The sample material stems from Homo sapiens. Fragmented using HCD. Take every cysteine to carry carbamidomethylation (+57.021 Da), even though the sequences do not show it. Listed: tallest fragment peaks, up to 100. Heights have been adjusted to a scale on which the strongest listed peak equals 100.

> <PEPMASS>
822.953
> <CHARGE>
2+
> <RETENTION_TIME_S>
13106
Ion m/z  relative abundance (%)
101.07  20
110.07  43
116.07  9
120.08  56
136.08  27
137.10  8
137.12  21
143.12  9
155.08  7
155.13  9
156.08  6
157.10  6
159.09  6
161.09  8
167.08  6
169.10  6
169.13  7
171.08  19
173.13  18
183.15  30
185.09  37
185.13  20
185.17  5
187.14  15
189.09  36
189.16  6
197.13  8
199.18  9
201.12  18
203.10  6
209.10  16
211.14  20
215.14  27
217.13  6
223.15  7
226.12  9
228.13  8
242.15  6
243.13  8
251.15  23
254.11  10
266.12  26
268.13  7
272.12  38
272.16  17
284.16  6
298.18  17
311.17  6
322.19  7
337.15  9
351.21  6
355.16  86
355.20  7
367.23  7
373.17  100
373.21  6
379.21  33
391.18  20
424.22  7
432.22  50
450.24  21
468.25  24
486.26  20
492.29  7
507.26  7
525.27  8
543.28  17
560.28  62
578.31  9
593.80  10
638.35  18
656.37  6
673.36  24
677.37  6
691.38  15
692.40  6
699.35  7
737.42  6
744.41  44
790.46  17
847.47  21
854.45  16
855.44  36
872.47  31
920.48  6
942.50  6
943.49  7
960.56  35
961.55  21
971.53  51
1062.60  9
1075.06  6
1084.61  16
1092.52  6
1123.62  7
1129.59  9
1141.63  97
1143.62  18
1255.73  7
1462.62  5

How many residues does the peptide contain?
The peptide has 16 residues.

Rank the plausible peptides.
{"STTTIGLVQALGAHLY": "very high, 99%"}

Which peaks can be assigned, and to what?
432.22 = y3 | 560.28 = y5 | 673.36 = y6 | 744.41 = y7 | 872.47 = y8 | 971.53 = y9 | 1084.61 = y10 | 1141.63 = y11 | 189.09 = b2 | 391.18 = b4 | 855.44 = y8-NH3 | 171.08 = b2-H2O | 272.12 = b3-H2O | 373.17 = b4-H2O | 486.26 = b5-H2O | 543.28 = b6-H2O | 656.37 = b7-H2O | 161.09 = a2 | 185.09 = internal-TT-H2O | 185.13 = internal-AL | 187.14 = internal-TI-CO | 197.13 = internal-TI-H2O | 203.10 = internal-TT | 209.10 = internal-AH | 215.14 = internal-TI | 223.15 = internal-HL-CO | 228.13 = internal-VQ | 242.15 = internal-ALG | 251.15 = internal-HL | 266.12 = internal-GAH | 272.16 = internal-TIG | 322.19 = internal-AHL | 379.21 = internal-LGAH | 101.07 = Imm-Q | 110.07 = Imm-H | 136.08 = Imm-Y

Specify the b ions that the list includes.
b2 and b4.